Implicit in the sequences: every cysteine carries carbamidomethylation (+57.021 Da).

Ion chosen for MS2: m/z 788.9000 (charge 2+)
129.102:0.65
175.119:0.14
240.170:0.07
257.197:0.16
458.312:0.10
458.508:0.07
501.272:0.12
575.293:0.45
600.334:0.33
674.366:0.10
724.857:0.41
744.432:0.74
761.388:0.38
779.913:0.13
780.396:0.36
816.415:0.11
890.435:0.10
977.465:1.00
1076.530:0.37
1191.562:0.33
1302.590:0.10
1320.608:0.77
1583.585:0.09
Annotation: [(175.119, "y1"), (575.293, "y6"), (674.366, "y7"), (761.388, "y8"), (890.435, "y9"), (977.465, "y10"), (1076.530, "y11"), (1191.562, "y12"), (1320.608, "y13"), (724.857, "y14++"), (257.197, "b2"), (501.272, "b4"), (600.334, "b5"), (816.415, "b7"), (1302.590, "y13-H2O"), (240.170, "b2-NH3"), (780.396, "p-NH3++")]
Suggested sequence: KKEDVSESVGASGQR (confidence 99%)
Modified residues: none
Elemental formula: C63H109N21O26
Error: +0.1 ppm
Explained intensity: 75%
Cleavages seen: 10 of 14
Protein: E3 ubiquitin-protein ligase TRIM33 (TRIM33, Q9UPN9)
Position in protein: 258-272
Observed mass: 1575.785 Da
Order taken from the database: G10-Q14

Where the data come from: The sample analysed here came from Homo sapiens. The sample: strain: MCF7; material: cell line. The sample was digested using trypsin. Fragmentation type: HCD.